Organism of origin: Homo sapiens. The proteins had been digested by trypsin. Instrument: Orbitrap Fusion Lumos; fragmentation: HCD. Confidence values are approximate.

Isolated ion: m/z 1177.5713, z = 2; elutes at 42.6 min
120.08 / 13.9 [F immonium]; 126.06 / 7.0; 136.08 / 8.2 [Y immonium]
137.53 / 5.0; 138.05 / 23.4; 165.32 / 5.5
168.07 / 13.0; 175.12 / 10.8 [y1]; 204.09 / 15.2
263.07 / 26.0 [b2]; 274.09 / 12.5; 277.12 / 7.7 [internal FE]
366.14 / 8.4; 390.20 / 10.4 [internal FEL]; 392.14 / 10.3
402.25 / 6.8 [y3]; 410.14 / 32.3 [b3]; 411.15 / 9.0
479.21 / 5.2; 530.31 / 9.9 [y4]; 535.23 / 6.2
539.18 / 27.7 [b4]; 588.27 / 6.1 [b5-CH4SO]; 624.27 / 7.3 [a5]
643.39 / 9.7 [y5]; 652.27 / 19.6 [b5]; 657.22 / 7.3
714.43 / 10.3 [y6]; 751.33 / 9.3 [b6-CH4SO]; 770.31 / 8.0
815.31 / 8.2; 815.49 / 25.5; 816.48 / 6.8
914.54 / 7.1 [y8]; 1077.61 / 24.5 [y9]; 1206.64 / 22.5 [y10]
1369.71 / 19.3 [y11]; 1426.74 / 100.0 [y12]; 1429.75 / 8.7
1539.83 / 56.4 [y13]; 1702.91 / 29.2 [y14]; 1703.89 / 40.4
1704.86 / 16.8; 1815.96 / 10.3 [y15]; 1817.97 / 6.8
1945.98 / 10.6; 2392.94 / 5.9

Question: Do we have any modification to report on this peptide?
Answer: Yes, the following: oxidation on M1.

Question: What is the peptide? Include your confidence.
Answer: M(ox)DFELYLGYEYVTALQNLR, almost certain

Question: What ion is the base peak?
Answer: The ion y12 accounts for m/z 1426.74: the last 12 residues (GYEYVTALQNLR), charge 1+.

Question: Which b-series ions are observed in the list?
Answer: b2, b3, b4 and b5.

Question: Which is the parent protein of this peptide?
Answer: Serotransferrin (TF, Q29443, Bos taurus), residues 332 to 350.

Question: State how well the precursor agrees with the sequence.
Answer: Against the calculated m/z of 1177.5723, the error is -0.8 ppm.